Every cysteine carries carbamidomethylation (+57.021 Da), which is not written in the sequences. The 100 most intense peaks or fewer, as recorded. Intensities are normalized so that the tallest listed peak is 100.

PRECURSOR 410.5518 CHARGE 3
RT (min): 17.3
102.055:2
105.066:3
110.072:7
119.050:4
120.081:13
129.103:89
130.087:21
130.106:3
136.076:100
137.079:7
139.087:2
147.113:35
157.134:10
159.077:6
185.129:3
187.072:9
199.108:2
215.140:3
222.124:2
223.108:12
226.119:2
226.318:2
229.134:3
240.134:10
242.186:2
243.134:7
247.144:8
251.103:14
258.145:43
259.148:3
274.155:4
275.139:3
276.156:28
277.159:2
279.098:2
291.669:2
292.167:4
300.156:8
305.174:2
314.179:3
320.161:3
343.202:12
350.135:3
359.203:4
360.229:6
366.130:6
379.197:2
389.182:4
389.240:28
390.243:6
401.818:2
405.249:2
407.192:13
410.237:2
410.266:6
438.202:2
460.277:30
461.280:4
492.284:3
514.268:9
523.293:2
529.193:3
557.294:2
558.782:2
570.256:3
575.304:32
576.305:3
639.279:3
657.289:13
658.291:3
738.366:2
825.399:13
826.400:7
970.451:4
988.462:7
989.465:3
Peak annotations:
* 102.055 = E immonium
* 129.103 = y1-H2O
* 130.087 = y1-NH3
* 130.106 = y1-H2O M+1
* 136.076 = Y immonium
* 137.079 = Y immonium M+1
* 147.113 = y1
* 157.134 = internal-AL-CO
* 159.077 = internal-DA-CO
* 185.129 = internal-AL
* 187.072 = internal-DA
* 215.140 = internal-LE-CO
* 223.108 = internal-YS-CO
* 242.186 = b2
* 243.134 = internal-LE
* 251.103 = internal-YS
* 258.145 = y2-H2O
* 259.148 = y2-H2O M+1
* 276.156 = y2
* 277.159 = y2 M+1
* 279.098 = internal-YD
* 292.167 = internal-KY
* 300.156 = internal-DAL
* 350.135 = internal-YDA
* 366.130 = internal-SYD
* 379.197 = internal-KYS
* 389.240 = y3
* 390.243 = y3 M+1
* 405.249 = b3
* 460.277 = y4
* 461.280 = y4 M+1
* 492.284 = b4
* 529.193 = internal-YSYD
* 557.294 = y5-H2O
* 558.782 = y9++
* 575.304 = y5
* 576.305 = y5 M+1
* 738.366 = y6
* 825.399 = y7
* 826.400 = y7 M+1
* 970.451 = y8-H2O
* 988.462 = y8
* 989.465 = y8 M+1
Candidate sequences:
* IKYSYDALEK - very high, 99%
Mods: none
Calculated mass: 1228.6340 Da
Mass error: -0.3 ppm
Explained intensity: 78%
Bond coverage: 9 of 9

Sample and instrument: Sample: Mus musculus. Recorded for this sample: strain: NIH3T3; material: cell lysate; extract: biotinylated 20(S)-hydroxycholesterol probe pulldown. The protease here was trypsin. Fragmentation = HCD.